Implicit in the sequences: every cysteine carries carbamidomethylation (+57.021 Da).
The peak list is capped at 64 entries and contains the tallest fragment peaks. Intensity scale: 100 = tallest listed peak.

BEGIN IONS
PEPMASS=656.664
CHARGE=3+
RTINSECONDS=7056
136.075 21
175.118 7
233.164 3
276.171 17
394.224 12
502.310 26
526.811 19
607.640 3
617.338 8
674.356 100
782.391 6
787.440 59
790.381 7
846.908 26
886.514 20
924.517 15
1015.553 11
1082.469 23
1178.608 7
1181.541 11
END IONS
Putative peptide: FKEANEAYEVLGDAQKR
Confidence: very high
Formula: C86H134N24O29
Intensity explained: 91%
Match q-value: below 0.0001
Fragment matches: y1 +R (175.12) | y4 +AQK (502.31) | y5 +D (617.34) | y6 +G (674.36) | y7 +L (787.44) | y7(2+) (394.22) | y8 +V (886.51) | y9 +E (1015.55) | y10 +Y (1178.61) | y14(2+) (782.39) | y15(2+) +E (846.91) | y16(3+) +K (607.64) | b2 +FK (276.17) | b7 (790.38) | b9 +YE (1082.47) | b10 +V (1181.54) | imm Y (136.08)

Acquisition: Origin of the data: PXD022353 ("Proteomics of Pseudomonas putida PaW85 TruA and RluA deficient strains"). This one is from Pseudomonas putida KT2440. Conditions of this sample: strain: PaW85 (KT2440 isogenic); material: whole cells; genotype: wild type; medium: M9 glucose + casamino acids; time: mid-log phase. Protein digestion was performed with trypsin. Instrument used: LTQ Orbitrap XL.